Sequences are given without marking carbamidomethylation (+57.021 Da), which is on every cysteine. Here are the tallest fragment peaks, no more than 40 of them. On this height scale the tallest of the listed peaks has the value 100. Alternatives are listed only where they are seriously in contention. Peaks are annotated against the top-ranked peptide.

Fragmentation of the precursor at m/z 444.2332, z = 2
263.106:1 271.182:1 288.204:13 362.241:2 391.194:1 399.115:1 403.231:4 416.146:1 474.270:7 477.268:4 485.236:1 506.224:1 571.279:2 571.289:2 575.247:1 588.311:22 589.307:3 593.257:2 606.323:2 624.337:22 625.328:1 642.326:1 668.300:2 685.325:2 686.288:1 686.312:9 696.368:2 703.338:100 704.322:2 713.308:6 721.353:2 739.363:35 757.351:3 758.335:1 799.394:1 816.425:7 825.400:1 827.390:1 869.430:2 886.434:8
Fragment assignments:
ion	m/z
y2 +IR	288.204
y3 +D	403.231
y4 +A	474.270
y5 +N	588.311
y6 +D	703.338
y7 +L	816.425
b5	485.236
y5-NH3	571.279
y6-H2O	685.325
y6-NH3	686.312
y7-NH3	799.394
int DNAD	416.146
Best match: ALDNADIR - very strong
Molecular formula: C36H62N12O14
Calculated monoisotopic mass: 886.4508 Da
Precursor mass error: +1.1 ppm
Intensity explained: 61%
Bond coverage: 6 of 7
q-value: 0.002
Neutral mass: 886.452 Da
Order taken from the database: I7-R8
Likely also present: FDFDKSK, charge 2, m/z 443.72; its peaks: y3 362.241, y4 477.268, y5 624.337, y6 739.363

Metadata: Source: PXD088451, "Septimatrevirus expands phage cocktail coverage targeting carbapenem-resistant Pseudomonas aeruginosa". The protease used was trypsin. Analysis was carried out on timsTOF HT.